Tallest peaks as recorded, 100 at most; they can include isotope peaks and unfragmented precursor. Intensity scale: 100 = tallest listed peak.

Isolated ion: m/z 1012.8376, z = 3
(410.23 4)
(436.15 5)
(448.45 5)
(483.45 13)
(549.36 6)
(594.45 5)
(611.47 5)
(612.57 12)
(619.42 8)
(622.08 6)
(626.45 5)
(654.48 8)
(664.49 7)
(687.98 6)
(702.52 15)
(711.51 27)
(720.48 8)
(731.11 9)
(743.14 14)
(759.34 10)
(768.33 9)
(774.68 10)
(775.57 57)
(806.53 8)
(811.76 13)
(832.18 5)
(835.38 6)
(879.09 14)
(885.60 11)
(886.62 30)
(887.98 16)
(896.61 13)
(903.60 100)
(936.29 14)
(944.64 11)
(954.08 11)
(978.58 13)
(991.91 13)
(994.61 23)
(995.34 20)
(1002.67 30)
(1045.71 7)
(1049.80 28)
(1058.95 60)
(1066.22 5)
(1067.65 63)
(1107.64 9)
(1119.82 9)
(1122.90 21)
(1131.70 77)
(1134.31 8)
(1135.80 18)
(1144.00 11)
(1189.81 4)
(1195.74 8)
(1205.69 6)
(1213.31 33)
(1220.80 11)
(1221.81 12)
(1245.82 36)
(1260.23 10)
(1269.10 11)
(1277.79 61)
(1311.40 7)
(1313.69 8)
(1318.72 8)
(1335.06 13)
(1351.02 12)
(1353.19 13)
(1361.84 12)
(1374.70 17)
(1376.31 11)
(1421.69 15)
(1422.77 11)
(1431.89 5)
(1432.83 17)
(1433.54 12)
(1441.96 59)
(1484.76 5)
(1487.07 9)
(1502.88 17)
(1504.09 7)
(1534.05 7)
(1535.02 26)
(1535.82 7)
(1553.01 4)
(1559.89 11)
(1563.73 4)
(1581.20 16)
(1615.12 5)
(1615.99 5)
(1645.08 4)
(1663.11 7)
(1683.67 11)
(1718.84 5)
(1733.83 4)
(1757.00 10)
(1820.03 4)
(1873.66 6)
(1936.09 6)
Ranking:
  NTVTPTK[+8.0142]VEENEAIQEDQVQYENTLK[+8.0142], 99%
Formula: C116[13C]12H206N30[15N]4O50
Explained intensity: 64%
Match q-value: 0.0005
Observed mass: 3035.491 Da
Ions assigned: 903.60 y7, 1131.70 b20++, 1067.65 b19++, 1277.79 b22++, 1058.95 b19-H2O++, 1441.96 b25++, 775.57 y6, 1245.82 y10, 1213.31 b21++, 886.62 y7-NH3, 1002.67 y8, 711.51 b13++, 1535.02 b14, 1122.90 b20-H2O++, 1502.88 y12, 1432.83 b25-H2O++, 1374.70 y11, 1421.69 b13, 702.52 b13-H2O++, 978.58 b9, 896.61 b16++, 483.45 y4, 1335.06 b23++, 1221.81 b11, 612.57 y5, 1361.84 y23++, 885.60 y7-H2O, 1144.00 y19++, 1422.77 b13 iso1, 954.08 b17++, 1376.31 b24-H2O++, 768.33 b14++, 1107.64 b10, 1311.40 y22++, 1663.11 b15, 687.98 y11++, 611.47 b11++, 832.18 b15++, 1484.76 y12-H2O, 594.45 y5-H2O, 1645.08 b15-H2O

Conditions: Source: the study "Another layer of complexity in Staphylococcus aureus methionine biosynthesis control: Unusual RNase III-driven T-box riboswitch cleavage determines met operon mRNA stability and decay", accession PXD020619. organism=Staphylococcus aureus subsp. aureus str. Newman. Conditions of this sample: strain: Newman; material: cells; medium: chemically defined medium without methionine; treatment: methionine addition after methionine deprivation; dose: 10 mM methionine. Protease for the digest: trypsin. The fragment scans are low resolution (about ±0.5 m/z).